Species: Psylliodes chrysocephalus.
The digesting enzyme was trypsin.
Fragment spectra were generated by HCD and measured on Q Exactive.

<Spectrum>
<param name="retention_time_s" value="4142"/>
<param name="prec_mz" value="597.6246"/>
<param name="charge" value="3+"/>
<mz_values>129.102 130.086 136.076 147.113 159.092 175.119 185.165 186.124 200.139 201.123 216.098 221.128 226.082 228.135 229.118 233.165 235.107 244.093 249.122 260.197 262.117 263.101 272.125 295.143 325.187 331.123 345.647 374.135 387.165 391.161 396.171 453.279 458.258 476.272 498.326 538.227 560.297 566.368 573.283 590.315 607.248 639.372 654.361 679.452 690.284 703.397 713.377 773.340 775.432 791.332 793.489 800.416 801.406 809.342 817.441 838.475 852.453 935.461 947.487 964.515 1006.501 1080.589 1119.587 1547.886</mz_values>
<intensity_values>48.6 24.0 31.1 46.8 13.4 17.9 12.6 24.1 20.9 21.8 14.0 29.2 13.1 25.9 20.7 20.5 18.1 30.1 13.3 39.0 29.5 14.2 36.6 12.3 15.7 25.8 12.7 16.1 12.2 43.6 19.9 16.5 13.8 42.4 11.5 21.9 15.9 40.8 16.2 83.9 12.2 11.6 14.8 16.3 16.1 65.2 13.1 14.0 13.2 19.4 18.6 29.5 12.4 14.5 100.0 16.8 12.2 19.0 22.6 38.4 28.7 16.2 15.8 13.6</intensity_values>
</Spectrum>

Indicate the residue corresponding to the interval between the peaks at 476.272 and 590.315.
Delta = 114.043; match: asparagine (N) (residue mass 114.043).

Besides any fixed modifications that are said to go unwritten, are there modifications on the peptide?
No.

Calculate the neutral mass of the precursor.
Subtract 1.00728 from the m/z and multiply the result by 3: 1789.852 Da.

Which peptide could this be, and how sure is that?
QDFFSTTFNLNSEIK, probability 0.99

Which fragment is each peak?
[(129.102, "y1-H2O"), (130.086, "y1-NH3"), (147.113, "y1"), (200.139, "int. NL-CO"), (216.098, "a2"), (221.128, "int. TF-CO"), (226.082, "b2-H2O"), (228.135, "int. NL"), (235.107, "int. FS"), (244.093, "b2"), (249.122, "int. TF"), (260.197, "y2"), (262.117, "int. FN"), (263.101, "int. DF"), (295.143, "int. FF"), (331.123, "int. NSE"), (374.135, "b3-NH3"), (391.161, "b3"), (458.258, "y4-H2O"), (476.272, "y4"), (538.227, "b4"), (573.283, "y5-NH3"), (590.315, "y5"), (607.248, "b5-H2O"), (703.397, "y6"), (800.416, "y7-NH3"), (809.342, "b7-H2O"), (817.441, "y7"), (947.487, "y8-NH3"), (964.515, "y8")]